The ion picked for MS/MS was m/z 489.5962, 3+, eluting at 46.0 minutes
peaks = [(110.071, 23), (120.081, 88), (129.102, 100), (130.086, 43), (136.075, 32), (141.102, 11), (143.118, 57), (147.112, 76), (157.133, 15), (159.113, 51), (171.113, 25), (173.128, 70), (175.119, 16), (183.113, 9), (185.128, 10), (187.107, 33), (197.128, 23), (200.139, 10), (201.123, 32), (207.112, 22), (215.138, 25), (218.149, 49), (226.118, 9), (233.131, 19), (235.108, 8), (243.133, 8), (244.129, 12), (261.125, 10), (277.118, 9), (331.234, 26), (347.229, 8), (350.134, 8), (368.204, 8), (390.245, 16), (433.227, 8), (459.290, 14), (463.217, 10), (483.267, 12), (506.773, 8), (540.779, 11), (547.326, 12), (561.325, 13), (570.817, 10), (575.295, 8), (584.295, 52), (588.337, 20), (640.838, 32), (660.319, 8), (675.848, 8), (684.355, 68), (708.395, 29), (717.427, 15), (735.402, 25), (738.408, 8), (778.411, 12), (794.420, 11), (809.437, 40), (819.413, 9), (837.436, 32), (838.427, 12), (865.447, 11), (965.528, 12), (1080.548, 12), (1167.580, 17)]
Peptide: unassigned

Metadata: The sample was sourced from Maribacter sp. MAR_2009_72. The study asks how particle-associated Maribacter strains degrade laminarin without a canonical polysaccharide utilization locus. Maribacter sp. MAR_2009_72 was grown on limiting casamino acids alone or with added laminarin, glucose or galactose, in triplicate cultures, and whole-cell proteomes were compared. Recorded for this sample: strain: MAR_2009_72 (DSM 29384); material: cells; medium: HaHa_100V with 0.3 g/L casamino acids; treatment: galactose; dose: 2 g/L; time: harvest at OD600 0.25. Digestion protease: trypsin. Which instrument and fragmentation? Q Exactive HF and HCD.